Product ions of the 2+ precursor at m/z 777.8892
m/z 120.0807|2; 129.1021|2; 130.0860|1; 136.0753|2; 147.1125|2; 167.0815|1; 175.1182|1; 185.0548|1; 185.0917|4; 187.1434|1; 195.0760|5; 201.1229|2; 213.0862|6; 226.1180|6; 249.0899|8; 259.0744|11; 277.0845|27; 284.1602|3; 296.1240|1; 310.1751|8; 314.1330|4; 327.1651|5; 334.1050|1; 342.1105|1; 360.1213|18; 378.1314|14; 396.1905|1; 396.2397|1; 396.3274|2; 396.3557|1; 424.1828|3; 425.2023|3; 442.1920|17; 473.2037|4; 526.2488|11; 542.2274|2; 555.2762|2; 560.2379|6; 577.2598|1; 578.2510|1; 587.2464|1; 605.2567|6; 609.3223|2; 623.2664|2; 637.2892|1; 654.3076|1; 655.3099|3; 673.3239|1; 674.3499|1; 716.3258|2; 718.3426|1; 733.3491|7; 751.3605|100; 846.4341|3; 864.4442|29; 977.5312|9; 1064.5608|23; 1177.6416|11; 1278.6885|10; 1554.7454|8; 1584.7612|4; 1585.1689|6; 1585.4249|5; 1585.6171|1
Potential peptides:
- M(+15.99)ETLSILPQTDYK [high, 99%]
Modifications: oxidation on M1 | Formula: C68H111N15O24S | Intensity explained: 83% | Bonds covered: 11 of 12 | Observed mass: 1553.764 Da
Assigned peaks:
147.1125 y1 +K
310.1751 y2 +Y
425.2023 y3 +D
526.2488 y4 +T
654.3076 y5 +Q
751.3605 y6 +P
864.4442 y7 +L
977.5312 y8 +I
1064.5608 y9 +S
1177.6416 y10 +L
1278.6885 y11 +T
277.0845 b2 +M(+15.99)E
378.1314 b3 +T
578.2510 b5 +LS
129.1021 y1-H2O
130.0860 y1-NH3
733.3491 y6-H2O
846.4341 y7-H2O
213.0862 b2-CH4SO
259.0744 b2-H2O
314.1330 b3-CH4SO
360.1213 b3-H2O
473.2037 b4-H2O
560.2379 b5-H2O
673.3239 b6-H2O
249.0899 a2
201.1229 int LS
226.1180 int PQ
327.1651 int PQT
442.1920 int PQTD
605.2567 int PQTDY
136.0753 immonium Y

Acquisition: This one is from Schistosoma mansoni. Reanalysis of shotgun proteomics data from dissected esophageal fragments of adult Schistosoma mansoni worms, aimed at characterising esophageal gland proteins (such as MEG proteins) as potential vaccine antigens. The original design compared esophageal fragments with the posterior male body as a reference proteome. Conditions of this sample: material: esophageal fragment of adult worm; time: adult, 45 days after mouse infection. Cleaved with trypsin. Mass spectrometer: Q Exactive HF.